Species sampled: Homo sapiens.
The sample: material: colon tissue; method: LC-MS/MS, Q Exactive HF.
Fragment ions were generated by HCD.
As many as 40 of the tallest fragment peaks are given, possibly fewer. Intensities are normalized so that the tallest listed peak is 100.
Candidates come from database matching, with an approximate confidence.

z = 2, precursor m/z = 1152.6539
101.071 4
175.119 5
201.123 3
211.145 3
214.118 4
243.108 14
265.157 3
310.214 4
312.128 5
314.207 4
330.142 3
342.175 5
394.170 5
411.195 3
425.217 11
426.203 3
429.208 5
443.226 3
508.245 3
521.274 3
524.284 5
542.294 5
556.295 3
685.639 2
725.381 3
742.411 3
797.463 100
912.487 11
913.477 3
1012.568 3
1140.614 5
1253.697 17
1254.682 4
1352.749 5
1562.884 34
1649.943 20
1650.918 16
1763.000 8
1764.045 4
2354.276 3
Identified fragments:
175.119,y1 +R
797.463,y7
912.487,y8 +D
1140.614,y10 +EV
1253.697,y11 +L
1352.749,y12 +V
1562.884,y14 +PL
1649.943,y15 +S
1763.000,y16 +L
214.118,b2 +VN
342.175,b3 +Q
429.208,b4 +S
542.294,b5 +L
742.411,b7 +LS
411.195,b4-H2O
524.284,b5-H2O
725.381,b7-NH3
201.123,internal SL
211.145,internal PL
243.108,internal NQ
310.214,internal PLV
312.128,internal NQS-H2O
314.207,internal SLL
330.142,internal NQS
443.226,internal NQSL
101.071,immonium Q
Call: VNQSLLSPLVLEVDPNIQAVR
Estimated probability: 99%
Modified residues: none
Mass error: +3.6 ppm
Explained intensity: 81%
Bond coverage: 12 of 20
From protein: Keratin, type II cytoskeletal 8 (KRT8, P05787)
Residues: 68-88
Taxon: Homo sapiens